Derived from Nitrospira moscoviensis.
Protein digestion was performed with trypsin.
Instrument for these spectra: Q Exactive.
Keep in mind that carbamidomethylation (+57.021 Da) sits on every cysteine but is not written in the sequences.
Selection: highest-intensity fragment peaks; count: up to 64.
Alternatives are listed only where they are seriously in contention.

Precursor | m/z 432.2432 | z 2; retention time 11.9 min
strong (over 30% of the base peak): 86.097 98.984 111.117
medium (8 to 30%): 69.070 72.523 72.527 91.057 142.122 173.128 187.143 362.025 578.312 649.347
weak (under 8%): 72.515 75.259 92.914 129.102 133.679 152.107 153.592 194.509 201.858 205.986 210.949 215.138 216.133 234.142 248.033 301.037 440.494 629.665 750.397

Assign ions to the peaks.
234.142 is y2 | 578.312 is y6 | 649.347 is y7 | 750.397 is y8 | 215.138 is b2 | 129.102 is y1-H2O | 216.133 is y2-H2O | 187.143 is a2 | 86.097 is L/I immonium

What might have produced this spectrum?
{"ITASSGLSK": "secure, 99%"}